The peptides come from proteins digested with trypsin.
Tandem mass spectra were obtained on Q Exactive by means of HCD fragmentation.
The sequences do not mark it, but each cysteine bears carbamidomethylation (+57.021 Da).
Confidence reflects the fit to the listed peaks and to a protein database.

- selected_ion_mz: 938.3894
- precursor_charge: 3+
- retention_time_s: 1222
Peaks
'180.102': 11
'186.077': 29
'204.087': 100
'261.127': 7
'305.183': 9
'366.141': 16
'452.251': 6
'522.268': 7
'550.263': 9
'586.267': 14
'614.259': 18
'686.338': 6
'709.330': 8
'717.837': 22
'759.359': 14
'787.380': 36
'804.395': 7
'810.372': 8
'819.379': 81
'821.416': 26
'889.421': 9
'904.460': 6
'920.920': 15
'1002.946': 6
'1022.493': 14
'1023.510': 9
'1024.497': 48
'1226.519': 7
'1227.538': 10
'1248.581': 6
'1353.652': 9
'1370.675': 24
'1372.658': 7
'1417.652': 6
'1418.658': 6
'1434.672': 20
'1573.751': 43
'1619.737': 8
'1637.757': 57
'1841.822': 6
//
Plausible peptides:
1. IM(ox)ESHPN(HexNAc2Hex6)GTFSAK (0.90)
Chemical formula: C113H181N19O61S
Theoretical neutral mass: 2812.1366 Da
Precursor error: +3.5 ppm
Measured neutral mass: 2812.146 Da
Order not shown by the fragments: I1-M2, E3-H5, P6-T9, S11-K13
Peak labels: y3 305.183; y4 452.251; y8 821.416; b2 261.127; b5 614.259; y8-17 804.395; b5-64 550.263; a5 586.267; HexNAc-H2O oxonium 186.077; HexNAc oxonium 204.087; HexHexNAc oxonium 366.141; Y0(2+) 717.837; Y1(2+) 819.379; Y2(2+) 920.920; Y0 1434.672; Y1 1637.757